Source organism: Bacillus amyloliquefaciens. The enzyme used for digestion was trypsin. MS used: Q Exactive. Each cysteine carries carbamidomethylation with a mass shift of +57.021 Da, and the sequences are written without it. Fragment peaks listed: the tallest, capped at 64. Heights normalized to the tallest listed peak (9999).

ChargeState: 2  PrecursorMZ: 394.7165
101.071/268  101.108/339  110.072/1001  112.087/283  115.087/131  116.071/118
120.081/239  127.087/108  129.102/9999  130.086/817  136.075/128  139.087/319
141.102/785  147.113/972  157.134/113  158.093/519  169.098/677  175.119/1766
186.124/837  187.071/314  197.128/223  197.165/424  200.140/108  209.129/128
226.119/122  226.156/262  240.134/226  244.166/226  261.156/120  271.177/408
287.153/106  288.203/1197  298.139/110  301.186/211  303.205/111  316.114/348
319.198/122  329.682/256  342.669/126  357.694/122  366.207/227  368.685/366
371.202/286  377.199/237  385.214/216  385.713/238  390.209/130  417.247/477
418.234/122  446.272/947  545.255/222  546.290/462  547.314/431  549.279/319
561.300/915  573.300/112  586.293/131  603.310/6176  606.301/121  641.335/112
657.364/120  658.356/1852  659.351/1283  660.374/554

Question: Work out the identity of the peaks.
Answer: y1 +R (175.119); y2 +L (288.203); y3 +E (417.247); y4 +E (546.290); y5 +G (603.310); y6^2 +K (366.207); b2 +GK (186.124); y1-NH3 (158.093); y2-NH3 (271.177); y6-NH3^2 (357.694); b2-NH3 (169.098); b3-NH3 (226.119); p-H2O^2 (385.713); int. GEE (316.114); imm(K) (101.108); imm(R-NH3) (112.087)

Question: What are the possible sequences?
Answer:
1. GKGEELR: 99%

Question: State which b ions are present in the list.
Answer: b2.

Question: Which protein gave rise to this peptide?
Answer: Homoserine kinase (thrB, A0AAP7NAG1), residues 268 to 274.

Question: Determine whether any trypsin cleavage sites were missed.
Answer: 1, namely after K2.

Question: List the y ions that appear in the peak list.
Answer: y1, y2, y3, y4, y5 and y6.